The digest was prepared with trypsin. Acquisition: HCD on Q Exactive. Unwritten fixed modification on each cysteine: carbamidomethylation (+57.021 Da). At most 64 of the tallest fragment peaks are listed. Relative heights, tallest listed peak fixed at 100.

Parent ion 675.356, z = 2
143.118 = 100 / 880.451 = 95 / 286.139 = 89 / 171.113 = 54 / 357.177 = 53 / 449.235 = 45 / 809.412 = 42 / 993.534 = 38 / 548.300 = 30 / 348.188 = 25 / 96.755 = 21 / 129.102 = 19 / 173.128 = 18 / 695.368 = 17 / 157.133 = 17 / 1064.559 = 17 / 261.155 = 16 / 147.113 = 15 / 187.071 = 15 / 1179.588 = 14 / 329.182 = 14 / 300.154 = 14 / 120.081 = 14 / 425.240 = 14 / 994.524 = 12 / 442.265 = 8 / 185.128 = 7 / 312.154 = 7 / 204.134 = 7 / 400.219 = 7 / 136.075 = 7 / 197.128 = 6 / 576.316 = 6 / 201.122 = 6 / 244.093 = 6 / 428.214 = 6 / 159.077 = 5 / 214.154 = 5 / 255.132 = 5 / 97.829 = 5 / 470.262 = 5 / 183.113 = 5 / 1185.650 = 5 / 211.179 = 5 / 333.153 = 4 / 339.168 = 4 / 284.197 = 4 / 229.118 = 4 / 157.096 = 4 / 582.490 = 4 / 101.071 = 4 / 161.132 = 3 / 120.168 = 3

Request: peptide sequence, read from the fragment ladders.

Precursor at m/z 675.356 and 2+, hence neutral mass 1348.697 Da.

y ladder from the C-terminus, baseline water + proton = 19.018:
y1 147.113: +128.095 = K
y2 204.134: +57.021 = G
y3 261.155: +57.021 = G
y4 348.188: +87.033 = S
y5 449.235: +101.047 = T
y6 548.300: +99.065 = V
y7 695.368: +147.068 = F
y8 809.412: +114.044 = N
y9 880.451: +71.039 = A
y10 993.534: +113.083 = L/I
y12 1179.588: +186.054 = possibly A + D, or E + G (order not shown)
Spacing between the final y ion and MH+: 170.12 = possibly A + V, or G + L/I (order not shown)

With a proton (1.007) as the starting point, the b ladder from the N-terminus reads:
b2 171.113: +170.106 = possibly A + V, or G + L/I (order not shown)
b3 286.139: +115.026 = D
b4 357.177: +71.038 = A
b5 470.262: +113.085 = L/I

Putting the steps together: (170.106 Da)DALANFVTSGGK. This is not a full sequence. Any L could be I.

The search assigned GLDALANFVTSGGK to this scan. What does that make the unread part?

GL weighs 170.106, for the gap of 170.106.
Total: 1348.699 Da calculated, 1348.697 Da from the precursor.

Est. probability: 0.99
Matched peaks:
  120.081 Imm-F
  129.102 y(1)-18
  143.118 a(2)
  147.113 y(1)
  157.133 int AL-28
  159.077 int DA-28
  171.113 b(2)
  173.128 int VT-28
  183.113 int VT-18
  185.128 int AL
  187.071 int DA
  201.122 int VT
  204.134 y(2)
  229.118 int LD
  261.155 y(3)
  286.139 b(3)
  300.154 int LDA
  329.182 a(4)
  333.153 int ANF
  339.168 b(4)-18
  348.188 y(4)
  357.177 b(4)
  442.265 a(5)
  449.235 y(5)
  470.262 b(5)
  548.300 y(6)
  695.368 y(7)
  809.412 y(8)
  880.451 y(9)
  993.534 y(10)
  1179.588 y(12)